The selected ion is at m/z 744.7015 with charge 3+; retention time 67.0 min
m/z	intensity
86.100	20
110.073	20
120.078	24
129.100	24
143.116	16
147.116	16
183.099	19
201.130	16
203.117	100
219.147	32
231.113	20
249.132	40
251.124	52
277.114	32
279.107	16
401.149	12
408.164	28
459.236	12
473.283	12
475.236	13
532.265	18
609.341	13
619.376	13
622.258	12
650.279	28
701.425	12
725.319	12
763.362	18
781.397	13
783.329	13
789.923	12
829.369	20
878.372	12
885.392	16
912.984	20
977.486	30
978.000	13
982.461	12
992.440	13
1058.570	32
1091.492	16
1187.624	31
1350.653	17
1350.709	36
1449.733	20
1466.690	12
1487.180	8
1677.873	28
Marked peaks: {"251.12": "a2", "1058.57": "y9", "1187.62": "y10", "977.49": "y16++", "408.16": "b3", "1677.87": "y14", "120.08": "imm(F)", "86.10": "imm(L/I)", "110.07": "imm(H)", "912.98": "y15++", "1449.73": "y12", "1350.65": "y11", "147.12": "y1", "781.40": "y13-NH3++", "783.33": "b6", "701.43": "y6"}
Best candidate: FMEFVEVYEGHYLNDIVK [0.90]
PTMs: none
Formula: C105H150N22O30S
Mass error: +9.7 ppm
Explained intensity: 37%
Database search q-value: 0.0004
Order not fixed by the main ion series: F1-M2, V5-E6, G10-Y12, L13-V17

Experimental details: Conditions of this sample: organism: Helicobacter pylori. Proteolysis was carried out with trypsin.